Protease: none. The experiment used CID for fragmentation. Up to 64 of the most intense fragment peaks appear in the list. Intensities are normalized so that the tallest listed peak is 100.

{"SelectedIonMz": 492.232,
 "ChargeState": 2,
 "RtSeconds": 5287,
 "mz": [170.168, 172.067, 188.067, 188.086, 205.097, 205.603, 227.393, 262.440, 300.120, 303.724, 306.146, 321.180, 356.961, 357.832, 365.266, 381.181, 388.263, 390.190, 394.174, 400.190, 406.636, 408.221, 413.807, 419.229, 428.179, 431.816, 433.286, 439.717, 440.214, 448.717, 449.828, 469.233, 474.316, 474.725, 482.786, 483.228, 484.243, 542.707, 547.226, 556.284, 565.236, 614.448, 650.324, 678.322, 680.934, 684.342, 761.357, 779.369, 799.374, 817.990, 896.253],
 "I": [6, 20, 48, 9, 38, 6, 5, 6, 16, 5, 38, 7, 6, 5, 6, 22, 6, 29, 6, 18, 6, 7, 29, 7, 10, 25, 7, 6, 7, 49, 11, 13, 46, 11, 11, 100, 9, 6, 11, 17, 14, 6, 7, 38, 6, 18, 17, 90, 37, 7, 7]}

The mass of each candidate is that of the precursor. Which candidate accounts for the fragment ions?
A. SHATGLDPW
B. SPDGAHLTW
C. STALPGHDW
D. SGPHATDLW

Option B.

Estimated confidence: 99%
Peak annotations: p-H2O^2+ (483.228), b8 (779.369), y8^2+ (448.717), y1 (205.097), y2 (306.146), b7 (678.322), y7 (799.374), b8^2+ (390.190), b8-H2O^2+ (381.181), y7^2+ (400.190), y6 (684.342), y4 (556.284), b8-H2O (761.357), b3 (300.120), b6 (565.236), b6-H2O (547.226), b5 (428.179), y3 (419.229), a7 (650.324), y8-H2O^2+ (439.717)